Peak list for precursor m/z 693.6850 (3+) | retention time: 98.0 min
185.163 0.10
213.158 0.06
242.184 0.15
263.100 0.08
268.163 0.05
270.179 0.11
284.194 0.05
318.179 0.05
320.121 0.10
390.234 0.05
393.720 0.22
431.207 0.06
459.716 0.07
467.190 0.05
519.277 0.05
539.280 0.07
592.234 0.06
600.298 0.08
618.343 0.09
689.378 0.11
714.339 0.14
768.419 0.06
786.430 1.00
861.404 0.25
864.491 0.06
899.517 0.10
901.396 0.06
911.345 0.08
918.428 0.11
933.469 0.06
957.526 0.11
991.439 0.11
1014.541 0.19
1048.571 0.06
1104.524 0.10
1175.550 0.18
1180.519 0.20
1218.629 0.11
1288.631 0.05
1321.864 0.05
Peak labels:
- y4, 390.23
- y5 +E, 519.28
- y6 +V, 618.34
- y7 +A, 689.38
- y8 +P, 786.43
- y8 2+, 393.72
- y9 +L, 899.52
- y10 +D, 1014.54
- y12 +GF, 1218.63
- b2 +(+57.02)-LV, 270.18
- b5 +SQD, 600.30
- b6 +N, 714.34
- b7 +F, 861.40
- b8 +G, 918.43
- b10 +FD, 1180.52
- y8-H2O, 768.42
- b8-NH3, 901.40
- a2, 242.18
- int FD, 263.10
- int PAV, 268.16
- int GFD, 320.12
- int FGFD, 467.19
- int PAVEAA, 539.28
Call: (+57.02)-LVSQDNFGFDLPAVEAATK (likely)
Measured neutral mass: 2078.033 Da

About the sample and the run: Origin (species): Homo sapiens. Enzymatic digestion was performed using trypsin. Instrument: Orbitrap Fusion Lumos; fragmentation: HCD.